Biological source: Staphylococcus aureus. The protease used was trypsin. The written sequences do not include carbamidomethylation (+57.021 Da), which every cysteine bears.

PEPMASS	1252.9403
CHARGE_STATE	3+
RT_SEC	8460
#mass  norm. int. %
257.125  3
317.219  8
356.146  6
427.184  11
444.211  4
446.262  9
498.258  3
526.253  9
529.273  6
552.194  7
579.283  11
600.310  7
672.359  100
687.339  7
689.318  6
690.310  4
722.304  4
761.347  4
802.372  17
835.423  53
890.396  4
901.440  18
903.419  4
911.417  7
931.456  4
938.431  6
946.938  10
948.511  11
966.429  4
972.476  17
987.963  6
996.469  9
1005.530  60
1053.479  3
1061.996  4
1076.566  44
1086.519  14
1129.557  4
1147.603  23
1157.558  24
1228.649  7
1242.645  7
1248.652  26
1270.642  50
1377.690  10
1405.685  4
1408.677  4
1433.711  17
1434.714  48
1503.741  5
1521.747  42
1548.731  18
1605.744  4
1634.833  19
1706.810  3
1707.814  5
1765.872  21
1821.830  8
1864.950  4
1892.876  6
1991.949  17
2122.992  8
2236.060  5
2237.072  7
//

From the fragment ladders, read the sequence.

The neutral mass is 3755.799 Da for the 3+ precursor at m/z 1252.9403.

Beginning at water plus a proton (19.018), read the y ions from the C-terminus:
y? 317.219: +298.201 = an open gap
y? 446.262: +129.043 = E
y? 672.359: +226.097 = a gap consistent with E + P
y? 835.423: +163.064 = Y
y? 948.511: +113.088 = L/I
y? 1005.530: +57.019 = G
y? 1076.566: +71.036 = A
y? 1147.603: +71.037 = A
y? 1248.652: +101.049 = T
y? 1377.690: +129.038 = E
y? 1434.714: +57.024 = G
y? 1521.747: +87.033 = S
y? 1634.833: +113.086 = L/I
y? 1765.872: +131.039 = M
y? 1864.950: +99.078 = V
Remainder from the last y ion to MH+: 1891.86 = an open gap

b series from the N-terminal end, starting value H+ (1.007):
b? 529.273: +528.266 = an open gap
b? 600.310: +71.037 = A
b? 687.339: +87.029 = S
b? 802.372: +115.033 = D
b? 901.440: +99.068 = V
b? 972.476: +71.036 = A
b? 1086.519: +114.043 = N
b? 1157.558: +71.039 = A
b? 1270.642: +113.084 = L/I
b? 1433.711: +163.069 = Y
b? 1548.731: +115.020 = D
b? 1605.744: +57.013 = G
b? 1706.810: +101.066 = T
b? 1821.830: +115.020 = D
b? 1892.876: +71.046 = A
b? 1991.949: +99.073 = V
b? 2122.992: +131.043 = M
b? 2236.060: +113.068 = L/I

Reading, N- to C-terminus: [528.266]ASDVANALYDGTDAVMLSGETAAGLY[226.097]E[298.201] (unresolved stretches are given as masses). Read L as L or I.

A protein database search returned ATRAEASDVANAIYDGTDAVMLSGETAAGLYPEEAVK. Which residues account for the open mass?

528.266: ATRAE, 528.266 by calculation
226.097: PE, 226.095 by calculation
298.201: AVK, 298.200 by calculation
Peptide mass: 3755.784 Da (calculated).

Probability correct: 99%
Identified fragments: 257.125 (int. ANA); 317.219 (y3); 356.146 (int. PEE); 427.184 (int. PEEA); 446.262 (y4); 526.253 (int. PEEAV); 529.273 (b5); 579.283 (b12^2); 600.310 (b6); 672.359 (y6); 687.339 (b7); 802.372 (b8); 835.423 (y7); 901.440 (b9); 911.417 (b18^2); 938.431 (b19-17^2); 946.938 (b19^2); 948.511 (y8); 972.476 (b10); 987.963 (b20-17^2); 996.469 (b20^2); 1005.530 (y9); 1053.479 (b21-17^2); 1061.996 (b21^2); 1076.566 (y10); 1086.519 (b11); 1129.557 (a12); 1147.603 (y11); 1157.558 (b12); 1242.645 (a13); 1248.652 (y12); 1270.642 (b13); 1377.690 (y13); 1433.711 (b14); 1434.714 (y14); 1503.741 (y15-18); 1521.747 (y15); 1548.731 (b15); 1605.744 (b16); 1634.833 (y16); 1706.810 (b17); 1707.814 (b17 iso1); 1765.872 (y17); 1821.830 (b18); 1864.950 (y18); 1892.876 (b19); 1991.949 (b20); 2122.992 (b21); 2236.060 (b22); 2237.072 (b22 iso1)